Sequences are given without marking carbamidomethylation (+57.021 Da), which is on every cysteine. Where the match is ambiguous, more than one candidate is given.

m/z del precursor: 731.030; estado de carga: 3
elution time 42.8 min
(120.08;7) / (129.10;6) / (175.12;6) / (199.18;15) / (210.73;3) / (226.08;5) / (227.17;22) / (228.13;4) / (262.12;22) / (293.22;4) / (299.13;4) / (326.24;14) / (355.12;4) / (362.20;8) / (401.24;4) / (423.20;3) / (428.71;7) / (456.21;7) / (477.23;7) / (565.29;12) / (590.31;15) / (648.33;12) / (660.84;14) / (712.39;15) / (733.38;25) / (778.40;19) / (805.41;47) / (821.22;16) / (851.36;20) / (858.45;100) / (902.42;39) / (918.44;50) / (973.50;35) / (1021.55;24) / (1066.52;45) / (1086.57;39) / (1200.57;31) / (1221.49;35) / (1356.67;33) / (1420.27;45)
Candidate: ILVMPSNQQNFNNTLDNTK [90%]
Intensity explained: 28%; Bonds covered: 7 of 18; Measured neutral mass: 2190.068 Da; Residues the ladder does not order: M4-N10, F11-N12, N13-T14, N17-K19
Fragment annotation: y3 (362.20); y4 (477.23); y5 (590.31); y7 (805.41); y9 (1066.52); b2 (227.17); b3 (326.24); y1-H2O (129.10); y8-NH3 (902.42); a2 (199.18); internal PSN (299.13); immonium F (120.08)

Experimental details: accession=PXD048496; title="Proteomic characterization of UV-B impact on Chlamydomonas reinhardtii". This sample is of Chlamydomonas reinhardtii origin. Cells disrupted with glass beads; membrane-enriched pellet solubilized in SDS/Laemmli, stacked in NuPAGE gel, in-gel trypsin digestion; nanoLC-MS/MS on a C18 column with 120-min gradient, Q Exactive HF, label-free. Recorded for this sample: material: cells, membrane-enriched pellet; treatment: control (UV-B blocked); time: 16 h; medium: High Salt Medium. Peptides were generated by digestion with trypsin. Acquisition was done on Q Exactive HF.